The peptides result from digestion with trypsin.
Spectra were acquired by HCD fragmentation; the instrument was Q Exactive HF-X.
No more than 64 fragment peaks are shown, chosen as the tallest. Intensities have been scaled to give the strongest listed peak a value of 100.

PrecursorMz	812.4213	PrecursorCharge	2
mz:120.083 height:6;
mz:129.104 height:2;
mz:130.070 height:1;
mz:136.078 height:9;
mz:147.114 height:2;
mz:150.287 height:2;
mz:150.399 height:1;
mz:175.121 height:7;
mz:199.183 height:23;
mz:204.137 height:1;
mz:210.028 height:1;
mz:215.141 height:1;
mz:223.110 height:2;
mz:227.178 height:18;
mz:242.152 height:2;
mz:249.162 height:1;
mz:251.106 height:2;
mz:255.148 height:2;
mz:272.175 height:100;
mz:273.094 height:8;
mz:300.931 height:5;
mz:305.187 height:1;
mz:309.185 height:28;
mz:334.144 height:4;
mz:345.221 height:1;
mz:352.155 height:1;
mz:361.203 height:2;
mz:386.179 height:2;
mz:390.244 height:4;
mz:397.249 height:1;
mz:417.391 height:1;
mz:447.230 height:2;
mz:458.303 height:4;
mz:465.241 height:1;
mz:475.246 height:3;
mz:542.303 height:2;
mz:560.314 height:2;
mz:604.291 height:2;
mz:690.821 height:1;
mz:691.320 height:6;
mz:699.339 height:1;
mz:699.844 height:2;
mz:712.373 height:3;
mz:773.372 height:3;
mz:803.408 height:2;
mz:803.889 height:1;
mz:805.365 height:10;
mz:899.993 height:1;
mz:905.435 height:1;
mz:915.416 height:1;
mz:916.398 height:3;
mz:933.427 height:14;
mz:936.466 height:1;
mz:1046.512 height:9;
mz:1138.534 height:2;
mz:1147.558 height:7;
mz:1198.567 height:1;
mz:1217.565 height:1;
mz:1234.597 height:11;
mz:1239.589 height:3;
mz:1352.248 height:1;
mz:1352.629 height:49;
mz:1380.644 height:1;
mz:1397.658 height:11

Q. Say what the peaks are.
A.
175.12  y1
361.20  y2
475.25  y3
604.29  y4
691.32  y5
805.37  y6
933.43  y7
1046.51  y8
1147.56  y9
1234.60  y10
1397.66  y11
699.34  y11++
227.18  b2
390.24  b3
915.42  y7-H2O
916.40  y7-NH3
1217.57  y10-NH3
1380.64  y11-NH3
690.82  y11-NH3++
560.31  b5-H2O
199.18  a2
803.41  p-H2O++
334.14  internal-YST-H2O
352.16  internal-YST
465.24  internal-IYST
136.08  immonium Y
699.84  y11++ 13C

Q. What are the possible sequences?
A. LIYSTLQNSENWR
Confidence in the match: high

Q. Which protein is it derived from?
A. Uncharacterized protein (KIJ07_06575, A0ABS7V425, Leuconostoc gelidum), residues 183 to 195.